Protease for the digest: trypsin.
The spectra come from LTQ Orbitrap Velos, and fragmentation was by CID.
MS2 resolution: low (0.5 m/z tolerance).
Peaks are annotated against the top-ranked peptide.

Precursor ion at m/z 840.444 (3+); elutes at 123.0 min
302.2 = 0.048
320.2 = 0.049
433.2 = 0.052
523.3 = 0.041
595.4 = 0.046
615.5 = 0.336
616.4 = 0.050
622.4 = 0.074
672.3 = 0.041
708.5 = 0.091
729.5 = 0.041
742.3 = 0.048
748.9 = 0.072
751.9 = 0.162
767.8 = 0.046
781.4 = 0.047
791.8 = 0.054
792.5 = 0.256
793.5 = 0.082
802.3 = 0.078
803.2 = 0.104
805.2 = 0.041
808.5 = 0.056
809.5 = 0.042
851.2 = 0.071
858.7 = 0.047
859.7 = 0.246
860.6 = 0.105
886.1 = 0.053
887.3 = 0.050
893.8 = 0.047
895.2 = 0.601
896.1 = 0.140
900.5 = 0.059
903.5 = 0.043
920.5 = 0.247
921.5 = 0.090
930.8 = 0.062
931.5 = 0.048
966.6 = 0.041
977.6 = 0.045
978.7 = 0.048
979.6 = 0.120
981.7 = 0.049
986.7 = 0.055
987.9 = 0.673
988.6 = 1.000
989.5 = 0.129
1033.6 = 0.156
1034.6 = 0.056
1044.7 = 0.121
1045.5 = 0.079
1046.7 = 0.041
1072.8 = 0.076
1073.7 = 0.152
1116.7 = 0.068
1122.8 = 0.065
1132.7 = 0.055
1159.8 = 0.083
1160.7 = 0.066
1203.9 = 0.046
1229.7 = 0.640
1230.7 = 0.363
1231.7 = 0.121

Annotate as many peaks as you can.
y6 (729.5), y12 2+ (708.5), y13 2+ (751.9), y15 2+ (859.7), y16 2+ (895.2), y17 2+ (987.9), y18 2+ (1044.7), y20 2+ (1116.7), y22 2+ (1203.9), y5-NH3 (615.5), y5-NH3 isotope (616.4)

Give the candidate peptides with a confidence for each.
LSSSGIWANTSPEAELFPALR[Label:13C(6)15N(4)]PR[Label:13C(6)15N(4)] [0.99]